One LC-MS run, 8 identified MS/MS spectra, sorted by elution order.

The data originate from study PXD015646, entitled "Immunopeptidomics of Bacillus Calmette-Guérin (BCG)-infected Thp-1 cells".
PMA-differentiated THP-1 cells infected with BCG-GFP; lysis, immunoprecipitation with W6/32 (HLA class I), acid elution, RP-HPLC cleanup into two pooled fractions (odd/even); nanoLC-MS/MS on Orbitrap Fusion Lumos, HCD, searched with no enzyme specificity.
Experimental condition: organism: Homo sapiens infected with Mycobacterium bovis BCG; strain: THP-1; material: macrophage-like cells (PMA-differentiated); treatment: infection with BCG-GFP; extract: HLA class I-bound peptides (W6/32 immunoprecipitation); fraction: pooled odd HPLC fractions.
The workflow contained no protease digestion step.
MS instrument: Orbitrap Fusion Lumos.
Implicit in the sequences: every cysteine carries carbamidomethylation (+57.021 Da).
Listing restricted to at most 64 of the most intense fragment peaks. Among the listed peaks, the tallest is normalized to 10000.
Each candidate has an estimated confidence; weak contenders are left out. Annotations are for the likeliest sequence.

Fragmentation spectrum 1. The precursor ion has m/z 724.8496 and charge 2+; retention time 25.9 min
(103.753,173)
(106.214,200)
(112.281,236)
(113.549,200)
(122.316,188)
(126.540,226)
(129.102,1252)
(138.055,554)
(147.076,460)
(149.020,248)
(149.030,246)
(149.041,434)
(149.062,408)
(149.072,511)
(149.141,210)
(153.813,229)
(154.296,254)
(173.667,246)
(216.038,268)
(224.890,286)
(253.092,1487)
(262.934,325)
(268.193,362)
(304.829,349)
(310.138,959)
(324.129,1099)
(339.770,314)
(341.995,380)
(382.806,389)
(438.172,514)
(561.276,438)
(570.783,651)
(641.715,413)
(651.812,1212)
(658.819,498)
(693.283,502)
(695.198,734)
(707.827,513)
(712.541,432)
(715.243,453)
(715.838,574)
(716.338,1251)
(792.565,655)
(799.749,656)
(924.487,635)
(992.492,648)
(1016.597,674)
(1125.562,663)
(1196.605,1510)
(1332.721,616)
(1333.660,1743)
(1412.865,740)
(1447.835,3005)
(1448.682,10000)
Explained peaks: 147.076 = y1 | 253.092 = b2 | 310.138 = y2 | 324.129 = b3 | 438.172 = b4 | 561.276 = b10-H2O++ | 651.812 = b11++ | 658.819 = y11-NH3++ | 715.838 = parent-H2O++ | 716.338 = parent-NH3++ | 924.487 = y7 | 992.492 = b9 | 1125.562 = y9 | 1196.605 = y10 | 1333.660 = y11 | 1448.682 = parent
What it could be: {"DHANSPNKKFYQ": "99%"}

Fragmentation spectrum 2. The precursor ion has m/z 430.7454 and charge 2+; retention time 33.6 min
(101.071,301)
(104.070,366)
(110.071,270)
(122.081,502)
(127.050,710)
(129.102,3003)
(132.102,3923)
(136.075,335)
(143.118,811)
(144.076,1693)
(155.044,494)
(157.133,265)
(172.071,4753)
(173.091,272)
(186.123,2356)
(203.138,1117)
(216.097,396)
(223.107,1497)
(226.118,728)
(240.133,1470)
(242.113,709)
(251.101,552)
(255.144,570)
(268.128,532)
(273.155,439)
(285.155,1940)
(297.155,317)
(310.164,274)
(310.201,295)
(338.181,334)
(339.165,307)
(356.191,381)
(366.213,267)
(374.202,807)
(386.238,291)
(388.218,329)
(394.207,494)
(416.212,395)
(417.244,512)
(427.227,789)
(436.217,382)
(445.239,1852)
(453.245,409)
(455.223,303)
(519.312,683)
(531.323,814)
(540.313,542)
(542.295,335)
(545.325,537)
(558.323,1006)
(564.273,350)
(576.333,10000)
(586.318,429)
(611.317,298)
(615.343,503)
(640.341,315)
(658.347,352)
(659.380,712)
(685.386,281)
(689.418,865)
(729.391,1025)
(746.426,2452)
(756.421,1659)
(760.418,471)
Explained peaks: 132.102 = y1 | 144.076 = a2 | 155.044 = b2-NH3 | 172.071 = b2 | 173.091 = internal TA | 186.123 = internal GK | 203.138 = y2 | 255.144 = internal GKS-H2O | 268.128 = b3-NH3 | 273.155 = internal GKS | 285.155 = b3 | 356.191 = b8-H2O++ | 374.202 = internal GKST | 386.238 = internal IGKS | 388.218 = internal KSTA | 453.245 = b5-NH3 | 519.312 = y5 | 558.323 = y6-H2O | 576.333 = y6 | 640.341 = b7-H2O | 658.347 = b7 | 689.418 = y7 | 729.391 = b8
What it could be: {"NGIGKSTAL": "99%"}

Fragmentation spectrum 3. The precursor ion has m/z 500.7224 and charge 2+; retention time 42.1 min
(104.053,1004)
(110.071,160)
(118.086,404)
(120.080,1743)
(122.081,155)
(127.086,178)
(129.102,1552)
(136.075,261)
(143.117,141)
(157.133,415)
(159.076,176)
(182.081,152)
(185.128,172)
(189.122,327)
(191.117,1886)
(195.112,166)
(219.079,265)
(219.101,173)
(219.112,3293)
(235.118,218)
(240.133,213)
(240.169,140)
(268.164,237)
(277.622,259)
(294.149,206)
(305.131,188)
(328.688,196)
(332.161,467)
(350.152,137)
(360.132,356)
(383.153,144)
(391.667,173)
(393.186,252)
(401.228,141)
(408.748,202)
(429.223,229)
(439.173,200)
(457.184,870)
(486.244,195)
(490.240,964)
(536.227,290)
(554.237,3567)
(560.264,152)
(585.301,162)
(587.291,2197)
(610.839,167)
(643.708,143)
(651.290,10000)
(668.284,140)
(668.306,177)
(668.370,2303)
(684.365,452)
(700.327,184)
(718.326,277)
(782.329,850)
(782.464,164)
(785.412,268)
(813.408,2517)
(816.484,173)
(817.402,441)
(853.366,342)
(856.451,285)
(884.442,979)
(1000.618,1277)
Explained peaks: 104.053 = imm(M) | 110.071 = imm(H) | 120.080 = imm(F) | 159.076 = y2-CH4SO | 191.117 = a2 | 195.112 = internal PP | 219.112 = b2 | 235.118 = internal PH | 277.622 = y5++ | 350.152 = b3 | 360.132 = y3 | 391.667 = y7++ | 393.186 = y4-CH4SO | 429.223 = internal PPPH | 439.173 = y4-H2O | 457.184 = y4 | 486.244 = internal PPPHG | 490.240 = y5-CH4SO | 554.237 = y5 | 587.291 = y6-CH4SO | 651.290 = y6 | 718.326 = y7-CH4SO | 782.329 = y7 | 853.366 = y8
What it could be: {"FAMPPPHGM(ox)": "99%"}

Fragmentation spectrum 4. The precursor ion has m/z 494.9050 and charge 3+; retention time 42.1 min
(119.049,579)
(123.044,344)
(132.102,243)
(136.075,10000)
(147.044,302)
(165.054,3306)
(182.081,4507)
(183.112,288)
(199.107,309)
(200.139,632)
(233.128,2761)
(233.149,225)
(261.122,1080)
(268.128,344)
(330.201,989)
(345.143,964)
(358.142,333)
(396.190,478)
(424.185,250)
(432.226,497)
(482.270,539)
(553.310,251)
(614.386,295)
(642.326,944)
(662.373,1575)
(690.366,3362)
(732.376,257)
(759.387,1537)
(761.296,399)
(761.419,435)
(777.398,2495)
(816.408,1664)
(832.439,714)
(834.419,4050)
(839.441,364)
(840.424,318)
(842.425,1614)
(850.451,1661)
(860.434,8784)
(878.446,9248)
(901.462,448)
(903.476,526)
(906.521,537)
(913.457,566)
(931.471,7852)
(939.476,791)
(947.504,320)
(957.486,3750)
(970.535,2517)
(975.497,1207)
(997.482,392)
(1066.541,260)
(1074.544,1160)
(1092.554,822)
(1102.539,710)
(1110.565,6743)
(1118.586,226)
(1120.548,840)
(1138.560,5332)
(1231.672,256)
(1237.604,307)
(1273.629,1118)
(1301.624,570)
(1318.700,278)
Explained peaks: 136.075 = imm(Y) | 182.081 = y1 | 199.107 = internal TP | 233.128 = b4-NH3++ | 261.122 = internal PY | 345.143 = y2 | 424.185 = internal PYY | 482.270 = b4 | 553.310 = b5 | 662.373 = a6 | 690.366 = b6 | 759.387 = b7-H2O | 777.398 = b7 | 850.451 = a8 | 860.434 = b8-H2O | 878.446 = b8 | 947.504 = a9 | 957.486 = b9-H2O | 975.497 = b9 | 1110.565 = a10 | 1120.548 = b10-H2O | 1138.560 = b10 | 1273.629 = a11 | 1301.624 = b11
What it could be: {"LPRDAHSTPYYY": "99%"}

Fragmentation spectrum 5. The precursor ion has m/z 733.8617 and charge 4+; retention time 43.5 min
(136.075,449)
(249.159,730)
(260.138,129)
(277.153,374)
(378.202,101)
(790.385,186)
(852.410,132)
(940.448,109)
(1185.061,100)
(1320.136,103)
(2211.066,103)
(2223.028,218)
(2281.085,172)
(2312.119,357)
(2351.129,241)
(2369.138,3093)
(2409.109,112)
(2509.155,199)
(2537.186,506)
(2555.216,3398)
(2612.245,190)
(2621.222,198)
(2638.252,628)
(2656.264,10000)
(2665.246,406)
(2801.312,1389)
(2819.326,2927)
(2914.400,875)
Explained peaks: 136.075 = imm(Y) | 249.159 = a2 | 277.153 = b2 | 378.202 = b3 | 790.385 = y20+++ | 852.410 = y21+++ | 940.448 = y23+++ | 2211.066 = y18 | 2312.119 = y19 | 2351.129 = y20-H2O | 2369.138 = y20 | 2537.186 = y21-H2O | 2555.216 = y21 | 2638.252 = y22-H2O | 2656.264 = y22 | 2801.312 = y23-H2O | 2819.326 = y23
What it could be: {"IYTWGTEEFERSKRKNPAAYENDK": "90%"}

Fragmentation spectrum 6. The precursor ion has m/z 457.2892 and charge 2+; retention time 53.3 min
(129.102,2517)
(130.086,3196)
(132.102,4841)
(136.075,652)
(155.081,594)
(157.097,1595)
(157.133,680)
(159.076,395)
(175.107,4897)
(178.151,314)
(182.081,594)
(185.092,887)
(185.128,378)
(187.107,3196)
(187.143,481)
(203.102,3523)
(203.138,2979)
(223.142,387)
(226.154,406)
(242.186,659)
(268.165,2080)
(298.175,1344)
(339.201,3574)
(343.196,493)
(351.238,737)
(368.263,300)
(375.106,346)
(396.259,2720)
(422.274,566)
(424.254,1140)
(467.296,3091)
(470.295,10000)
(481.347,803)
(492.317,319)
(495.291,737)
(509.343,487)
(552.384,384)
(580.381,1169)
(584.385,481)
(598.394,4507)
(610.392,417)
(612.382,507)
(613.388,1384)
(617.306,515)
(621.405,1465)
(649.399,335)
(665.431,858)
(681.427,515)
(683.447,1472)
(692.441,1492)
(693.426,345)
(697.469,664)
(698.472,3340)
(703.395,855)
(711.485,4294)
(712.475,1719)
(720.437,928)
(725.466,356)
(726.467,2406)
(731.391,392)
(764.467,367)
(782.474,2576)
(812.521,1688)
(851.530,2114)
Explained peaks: 132.102 = y1 | 155.081 = internal PG | 175.107 = a2 | 185.092 = b2-H2O | 185.128 = y2-H2O | 203.102 = b2 | 203.138 = y2 | 226.154 = internal KP | 242.186 = internal IK | 268.165 = internal PGL | 298.175 = b3-H2O | 339.201 = internal PGLA | 396.259 = internal IKPG | 470.295 = y5 | 598.394 = y6 | 693.426 = b7-H2O | 764.467 = b8-H2O | 782.474 = b8 | 812.521 = y8
What it could be: {"TTIKPGLAL": "99%"}

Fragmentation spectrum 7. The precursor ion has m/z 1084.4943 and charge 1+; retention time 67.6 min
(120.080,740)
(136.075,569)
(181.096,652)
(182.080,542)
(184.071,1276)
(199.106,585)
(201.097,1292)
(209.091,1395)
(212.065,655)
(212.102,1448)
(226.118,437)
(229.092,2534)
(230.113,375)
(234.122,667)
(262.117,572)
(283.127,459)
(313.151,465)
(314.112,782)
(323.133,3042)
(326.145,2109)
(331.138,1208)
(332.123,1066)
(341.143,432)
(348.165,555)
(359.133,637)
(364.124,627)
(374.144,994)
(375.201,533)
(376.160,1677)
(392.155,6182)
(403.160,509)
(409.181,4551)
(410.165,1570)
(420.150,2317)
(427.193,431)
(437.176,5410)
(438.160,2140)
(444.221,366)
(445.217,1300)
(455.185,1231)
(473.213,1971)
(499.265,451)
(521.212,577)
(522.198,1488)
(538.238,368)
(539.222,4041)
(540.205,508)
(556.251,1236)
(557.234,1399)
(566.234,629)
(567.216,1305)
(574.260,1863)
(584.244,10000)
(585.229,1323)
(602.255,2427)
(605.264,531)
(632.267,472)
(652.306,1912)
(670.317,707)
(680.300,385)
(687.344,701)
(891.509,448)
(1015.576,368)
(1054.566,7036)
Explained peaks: 120.080 = imm(F) | 136.075 = imm(Y) | 182.080 = y1 | 199.106 = a2 | 283.127 = y2 | 313.151 = a3 | 326.145 = internal PNN | 341.143 = b3 | 375.201 = internal NFI | 376.160 = internal NNF | 427.193 = a4 | 437.176 = b4-H2O | 438.160 = b4-NH3 | 455.185 = b4 | 473.213 = internal PNNF | 574.260 = a5 | 584.244 = b5-H2O | 585.229 = b5-NH3 | 602.255 = b5
What it could be: {"EPNNFISTY": "99%"}

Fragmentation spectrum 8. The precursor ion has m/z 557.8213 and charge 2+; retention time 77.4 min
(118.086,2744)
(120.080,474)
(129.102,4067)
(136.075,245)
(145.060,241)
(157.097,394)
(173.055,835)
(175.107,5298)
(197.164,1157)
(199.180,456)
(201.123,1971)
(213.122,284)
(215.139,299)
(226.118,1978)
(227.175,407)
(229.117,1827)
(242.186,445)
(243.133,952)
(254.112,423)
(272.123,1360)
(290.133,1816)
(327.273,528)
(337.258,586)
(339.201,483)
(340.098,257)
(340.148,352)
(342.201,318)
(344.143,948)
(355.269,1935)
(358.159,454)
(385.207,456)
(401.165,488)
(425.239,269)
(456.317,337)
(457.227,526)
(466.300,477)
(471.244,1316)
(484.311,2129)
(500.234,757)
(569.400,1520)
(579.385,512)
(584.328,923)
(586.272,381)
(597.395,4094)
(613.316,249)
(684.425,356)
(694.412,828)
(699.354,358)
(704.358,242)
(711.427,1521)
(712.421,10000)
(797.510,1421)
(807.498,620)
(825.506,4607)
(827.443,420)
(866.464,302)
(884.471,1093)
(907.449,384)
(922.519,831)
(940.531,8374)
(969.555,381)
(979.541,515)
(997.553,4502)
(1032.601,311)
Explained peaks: 118.086 = y1 | 145.060 = internal DG-CO | 157.097 = y2-H2O | 173.055 = internal DG | 175.107 = y2 | 199.180 = internal LL-CO | 201.123 = internal ID-CO | 215.139 = internal LE-CO | 227.175 = internal LL | 229.117 = internal ID | 242.186 = b2 | 243.133 = internal LE | 272.123 = y3-H2O | 290.133 = y3 | 327.273 = a3 | 337.258 = b3-H2O | 340.148 = internal EID-H2O | 342.201 = internal IDI | 344.143 = internal DID | 355.269 = b3 | 358.159 = internal EID | 385.207 = y4-H2O | 401.165 = internal DIDG | 456.317 = a4 | 457.227 = internal IDID | 466.300 = b4-H2O | 471.244 = internal LEID | 484.311 = b4 | 500.234 = y5-H2O | 569.400 = a5 | 579.385 = b5-H2O | 597.395 = b5 | 613.316 = y6-H2O | 684.425 = a6 | 694.412 = b6-H2O | 712.421 = b6 | 797.510 = a7 | 807.498 = b7-H2O | 825.506 = b7 | 922.519 = b8-H2O | 940.531 = b8 | 969.555 = a9 | 979.541 = b9-H2O | 997.553 = b9
What it could be: {"KLLEIDIDGV": "99%"}